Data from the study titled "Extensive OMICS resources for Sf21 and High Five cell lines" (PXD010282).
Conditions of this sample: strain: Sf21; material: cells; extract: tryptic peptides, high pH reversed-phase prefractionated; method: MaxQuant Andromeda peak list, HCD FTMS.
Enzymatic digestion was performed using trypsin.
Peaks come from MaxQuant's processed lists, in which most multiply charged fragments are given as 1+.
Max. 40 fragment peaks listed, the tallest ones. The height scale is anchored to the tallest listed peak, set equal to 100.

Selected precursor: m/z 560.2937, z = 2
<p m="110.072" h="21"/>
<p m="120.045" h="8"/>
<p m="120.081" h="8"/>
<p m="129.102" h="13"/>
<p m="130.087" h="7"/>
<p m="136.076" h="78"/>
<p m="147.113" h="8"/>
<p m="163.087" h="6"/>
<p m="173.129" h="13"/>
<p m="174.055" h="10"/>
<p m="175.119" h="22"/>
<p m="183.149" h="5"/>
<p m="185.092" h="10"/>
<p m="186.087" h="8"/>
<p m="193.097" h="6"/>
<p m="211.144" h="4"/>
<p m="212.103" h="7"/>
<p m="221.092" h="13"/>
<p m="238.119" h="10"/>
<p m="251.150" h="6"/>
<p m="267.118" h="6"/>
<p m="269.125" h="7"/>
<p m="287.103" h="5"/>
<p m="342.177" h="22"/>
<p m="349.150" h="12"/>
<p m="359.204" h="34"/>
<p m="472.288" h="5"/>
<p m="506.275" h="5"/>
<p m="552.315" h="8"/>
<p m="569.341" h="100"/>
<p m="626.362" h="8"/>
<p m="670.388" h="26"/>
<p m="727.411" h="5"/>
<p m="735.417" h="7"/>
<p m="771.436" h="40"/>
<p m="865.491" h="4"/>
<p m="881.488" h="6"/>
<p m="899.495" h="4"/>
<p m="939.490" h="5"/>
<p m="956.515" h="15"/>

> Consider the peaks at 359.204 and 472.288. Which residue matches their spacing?
gap=113.084; residue=leucine or isoleucine (L/I); residue mass=113.084

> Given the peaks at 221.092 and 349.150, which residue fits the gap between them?
The gap comes to 128.058. The residue that fits is glutamine (Q), residue mass 128.059.

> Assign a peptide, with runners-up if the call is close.
YGQTTPLPSR (99%)

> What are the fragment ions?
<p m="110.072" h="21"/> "?"
<p m="120.045" h="8"/> "?"
<p m="120.081" h="8"/> "?"
<p m="129.102" h="13"/> "?"
<p m="130.087" h="7"/> "?"
<p m="136.076" h="78"/> "imm(Y)"
<p m="147.113" h="8"/> "?"
<p m="163.087" h="6"/> "?"
<p m="173.129" h="13"/> "?"
<p m="174.055" h="10"/> "?"
<p m="175.119" h="22"/> "y1"
<p m="183.149" h="5"/> "internal-PL-CO"
<p m="185.092" h="10"/> "internal-PS"
<p m="186.087" h="8"/> "internal-GQ"
<p m="193.097" h="6"/> "a2"
<p m="211.144" h="4"/> "internal-PL"
<p m="212.103" h="7"/> "?"
<p m="221.092" h="13"/> "b2"
<p m="238.119" h="10"/> "?"
<p m="251.150" h="6"/> "?"
<p m="267.118" h="6"/> "?"
<p m="269.125" h="7"/> "?"
<p m="287.103" h="5"/> "?"
<p m="342.177" h="22"/> "y3-NH3"
<p m="349.150" h="12"/> "b3"
<p m="359.204" h="34"/> "y3"
<p m="472.288" h="5"/> "y4"
<p m="506.275" h="5"/> "?"
<p m="552.315" h="8"/> "y5-NH3"
<p m="569.341" h="100"/> "y5"
<p m="626.362" h="8"/> "?"
<p m="670.388" h="26"/> "y6"
<p m="727.411" h="5"/> "?"
<p m="735.417" h="7"/> "?"
<p m="771.436" h="40"/> "y7"
<p m="865.491" h="4"/> "?"
<p m="881.488" h="6"/> "y8-H2O"
<p m="899.495" h="4"/> "y8"
<p m="939.490" h="5"/> "y9-NH3"
<p m="956.515" h="15"/> "y9"

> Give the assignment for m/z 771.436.
Ion y7 is the peak at m/z 771.436: the last 7 residues (TTPLPSR), charge 1+.

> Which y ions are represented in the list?
y1, y3, y4, y5, y6, y7, y8 and y9.

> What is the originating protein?
SFRICE_001624 (LOC118262714, A0A2H1VLE2, Spodoptera frugiperda), residues 499 to 508.